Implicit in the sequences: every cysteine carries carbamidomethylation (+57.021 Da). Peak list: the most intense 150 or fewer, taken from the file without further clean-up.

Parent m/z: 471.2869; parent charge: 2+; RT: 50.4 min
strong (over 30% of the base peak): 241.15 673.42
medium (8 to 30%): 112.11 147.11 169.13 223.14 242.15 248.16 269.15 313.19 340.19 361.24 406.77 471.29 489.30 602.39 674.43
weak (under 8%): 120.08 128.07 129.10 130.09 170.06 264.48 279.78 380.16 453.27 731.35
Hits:
1. (+26.02)-ELALQITK (probable)
Modifications: an acetaldehyde adduct on the N-terminus
Theoretical neutral mass: 940.5593 Da
Error: -0.1 ppm
Intensity explained: 77%
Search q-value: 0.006
Protein's organism: Homo sapiens
Observed mass: 940.559 Da
Order taken from the database: E1-L2
Assigned peaks:
a1	128.07
y1-H2O	129.10
y1-NH3	130.09
y1	147.11
a2	241.15
y2	248.16
b2	269.15
internal-ALQ	313.19
b3	340.19
y3	361.24
b4	453.27
p^2	471.29
y4	489.30
y5	602.39
y6	673.42
y6 13C	674.43

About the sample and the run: Sampled organism(s): Homo sapiens. Sample details: material: cell lysate affinity pull-down. Digest: trypsin. Measured on Q Exactive Plus (HCD).